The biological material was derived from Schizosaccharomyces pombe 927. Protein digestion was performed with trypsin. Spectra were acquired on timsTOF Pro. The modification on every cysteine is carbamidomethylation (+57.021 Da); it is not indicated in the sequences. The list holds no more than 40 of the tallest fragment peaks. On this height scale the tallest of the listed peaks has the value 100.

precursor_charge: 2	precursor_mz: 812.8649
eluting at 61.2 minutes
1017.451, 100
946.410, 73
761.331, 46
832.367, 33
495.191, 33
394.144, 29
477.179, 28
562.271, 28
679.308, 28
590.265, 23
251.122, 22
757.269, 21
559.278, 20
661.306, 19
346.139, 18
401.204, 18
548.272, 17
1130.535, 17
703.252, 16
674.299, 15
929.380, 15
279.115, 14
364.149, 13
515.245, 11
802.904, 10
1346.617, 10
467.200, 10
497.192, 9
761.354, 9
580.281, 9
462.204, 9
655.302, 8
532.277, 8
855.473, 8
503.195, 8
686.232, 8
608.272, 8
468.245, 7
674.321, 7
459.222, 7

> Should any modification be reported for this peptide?
None to report.

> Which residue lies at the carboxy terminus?
K (lysine).

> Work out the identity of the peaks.
y5 (559.278), y6 +D (674.299), y7 +S (761.331), y8 +A (832.367), y9 +N (946.410), y10 +A (1017.451), y11 +L (1130.535), y13 +DT (1346.617), b2 +MF (279.115), b3 +D (394.144), b4 +T (495.191), b5 +L (608.272), b6 +A (679.308), y9-NH3 (929.380), b4-H2O (477.179), b5-H2O (590.265), b6-H2O (661.306), a2 (251.122), a5 (580.281), int FDT-H2O (346.139), int FDT (364.149), int DTLA (401.204)

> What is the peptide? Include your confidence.
MFDTLANASDDEAPK, probability 0.99

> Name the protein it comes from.
Endoplasmic reticulum transmembrane helix translocase (cta4, O14072), residues 940 to 954.

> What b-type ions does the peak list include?
b2, b3, b4, b5 and b6.

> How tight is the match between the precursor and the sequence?
We calculate m/z 812.8616, so the error is +4.1 ppm.

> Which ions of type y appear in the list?
y5, y6, y7, y8, y9, y10, y11 and y13.